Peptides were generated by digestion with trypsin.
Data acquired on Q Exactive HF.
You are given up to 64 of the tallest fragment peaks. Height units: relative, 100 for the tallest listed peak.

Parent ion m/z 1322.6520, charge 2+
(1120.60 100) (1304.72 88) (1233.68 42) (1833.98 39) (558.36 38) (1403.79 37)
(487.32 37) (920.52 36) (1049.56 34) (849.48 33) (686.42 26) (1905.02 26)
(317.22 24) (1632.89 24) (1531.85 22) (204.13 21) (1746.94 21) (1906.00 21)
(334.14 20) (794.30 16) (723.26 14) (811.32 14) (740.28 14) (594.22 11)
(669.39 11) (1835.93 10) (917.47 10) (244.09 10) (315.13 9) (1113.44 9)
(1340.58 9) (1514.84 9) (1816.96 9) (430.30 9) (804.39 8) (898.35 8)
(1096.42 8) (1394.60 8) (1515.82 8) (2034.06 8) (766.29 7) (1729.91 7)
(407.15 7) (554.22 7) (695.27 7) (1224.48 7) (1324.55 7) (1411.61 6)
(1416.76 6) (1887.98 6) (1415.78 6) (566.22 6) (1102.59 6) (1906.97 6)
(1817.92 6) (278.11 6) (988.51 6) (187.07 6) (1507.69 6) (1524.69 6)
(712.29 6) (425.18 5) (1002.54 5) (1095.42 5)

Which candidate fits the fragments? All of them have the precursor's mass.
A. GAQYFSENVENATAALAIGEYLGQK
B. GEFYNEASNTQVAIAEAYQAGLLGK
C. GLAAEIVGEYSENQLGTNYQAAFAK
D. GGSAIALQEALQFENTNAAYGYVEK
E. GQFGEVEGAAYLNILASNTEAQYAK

The answer is GEFYNEASNTQVAIAEAYQAGLLGK, option B. Match counts for b and y ions: 2 for A, 28 for B, 0 for C, 0 for D and 0 for E.

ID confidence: near certain, 99%
What each peak is: 187.07 b2, 204.13 y2, 244.09 int. NE, 278.11 int. YN, 315.13 int. NEA, 317.22 y3, 334.14 b3, 407.15 int. YNE, 430.30 y4, 487.32 y5, 554.22 int. EFYN, 558.36 y6, 594.22 b5-NH3, 669.39 y7-NH3, 686.42 y7, 712.29 a6, 723.26 b6-NH3, 740.28 b6, 794.30 b7-NH3, 811.32 b7, 849.48 y8, 898.35 b8, 920.52 y9, 1049.56 y10, 1096.42 b10-NH3, 1102.59 y11-H2O, 1113.44 b10, 1120.60 y11, 1224.48 b11-NH3, 1233.68 y12, 1304.72 y13, 1340.58 b12, 1394.60 b13-NH3, 1403.79 y14, 1411.61 b13, 1524.69 b14, 1531.85 y15, 1632.89 y16, 1729.91 y17-NH3, 1746.94 y17, 1816.96 y18-NH3, 1833.98 y18, 1887.98 y19-NH3, 1905.02 y19, 2034.06 y20